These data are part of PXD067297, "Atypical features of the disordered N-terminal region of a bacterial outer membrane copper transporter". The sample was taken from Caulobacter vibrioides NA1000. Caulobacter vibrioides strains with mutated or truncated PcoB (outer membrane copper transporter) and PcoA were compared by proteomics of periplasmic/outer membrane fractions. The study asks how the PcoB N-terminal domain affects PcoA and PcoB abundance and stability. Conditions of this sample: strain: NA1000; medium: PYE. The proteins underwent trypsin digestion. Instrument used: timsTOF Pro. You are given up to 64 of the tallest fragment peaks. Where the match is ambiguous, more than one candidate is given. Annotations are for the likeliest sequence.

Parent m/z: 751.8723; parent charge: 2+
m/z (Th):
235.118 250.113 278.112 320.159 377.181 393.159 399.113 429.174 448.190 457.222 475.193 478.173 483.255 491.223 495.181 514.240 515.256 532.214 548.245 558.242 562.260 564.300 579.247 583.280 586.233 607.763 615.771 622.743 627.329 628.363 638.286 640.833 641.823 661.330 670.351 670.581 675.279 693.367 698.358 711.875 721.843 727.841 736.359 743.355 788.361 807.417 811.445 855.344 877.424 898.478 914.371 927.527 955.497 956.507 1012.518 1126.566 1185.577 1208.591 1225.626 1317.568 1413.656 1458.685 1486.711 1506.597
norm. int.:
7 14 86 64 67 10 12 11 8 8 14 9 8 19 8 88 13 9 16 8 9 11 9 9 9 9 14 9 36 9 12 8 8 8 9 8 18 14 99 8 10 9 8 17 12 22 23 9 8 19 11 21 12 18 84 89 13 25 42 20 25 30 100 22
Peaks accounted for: 320.16 [y3], 457.22 [y4], 514.24 [y5], 627.33 [y6], 698.36 [y7], 811.45 [y8], 898.48 [y9], 955.50 [y10], 1012.52 [y11], 1126.57 [y12], 1225.63 [y13], 278.11 [b2], 377.18 [b3], 491.22 [b4], 548.25 [b5], 1208.59 [y13-17], 661.33 [y14-18^2], 675.28 [b7-17], 788.36 [b8-17], 743.36 [prec-17^2], 235.12 [internal HP]
Peptide call: YNVNGGSIAIGHPFG
How sure: 0.99
Close rivals: none found
Modifications: none | Precursor mass error: -0.9 ppm | Intensity explained: 58% | Cleavages seen: 11 of 14 | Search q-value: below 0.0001 | Source protein: acetyl-CoA C-acyltransferase (CCNA_03575, A0A0H3CFB3) | Location: 340-354 | Species: Caulobacter vibrioides | Cleavage: one end was not made by the enzyme | Order not shown by the fragments: Y1-N2, P13-G15